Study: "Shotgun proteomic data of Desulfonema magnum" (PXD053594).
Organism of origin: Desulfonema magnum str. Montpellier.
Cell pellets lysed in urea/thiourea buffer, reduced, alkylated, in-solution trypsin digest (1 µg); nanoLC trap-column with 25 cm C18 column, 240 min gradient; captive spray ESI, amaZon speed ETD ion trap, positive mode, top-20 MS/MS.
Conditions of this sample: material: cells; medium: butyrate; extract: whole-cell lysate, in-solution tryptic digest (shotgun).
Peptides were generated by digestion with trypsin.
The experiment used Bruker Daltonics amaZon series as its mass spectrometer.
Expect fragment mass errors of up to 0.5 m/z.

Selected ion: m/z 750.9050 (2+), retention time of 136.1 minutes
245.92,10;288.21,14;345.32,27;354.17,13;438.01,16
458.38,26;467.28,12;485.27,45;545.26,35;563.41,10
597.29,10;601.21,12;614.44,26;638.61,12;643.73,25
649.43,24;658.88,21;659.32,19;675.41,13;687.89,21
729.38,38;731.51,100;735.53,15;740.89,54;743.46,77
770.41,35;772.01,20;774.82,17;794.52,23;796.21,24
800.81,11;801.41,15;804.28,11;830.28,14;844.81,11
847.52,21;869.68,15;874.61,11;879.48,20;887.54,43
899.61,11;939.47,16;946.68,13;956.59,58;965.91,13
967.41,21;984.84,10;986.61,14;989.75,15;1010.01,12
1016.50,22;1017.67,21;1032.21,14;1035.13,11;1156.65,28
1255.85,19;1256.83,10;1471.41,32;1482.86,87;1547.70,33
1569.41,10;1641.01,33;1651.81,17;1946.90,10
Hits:
* AISNVEGVWSLVAR	very high, 99%
Mods: none | Calculated monoisotopic mass: 1499.8096 Da | Error: -9.4 ppm | Backbone bonds with an ion: 8 of 13 | Measured neutral mass: 1499.795 Da
Annotation: {"345.32": "y3", "458.38": "y4", "467.28": "b5-H2O", "485.27": "b5", "545.26": "y5", "597.29": "b6-NH3", "614.44": "b6", "658.88": "y12++", "731.51": "y6", "770.41": "b8", "887.54": "y8", "939.47": "b9-NH3", "956.59": "b9", "1016.50": "y9", "1156.65": "b11", "1255.85": "b12", "1256.83": "b12 M+1"}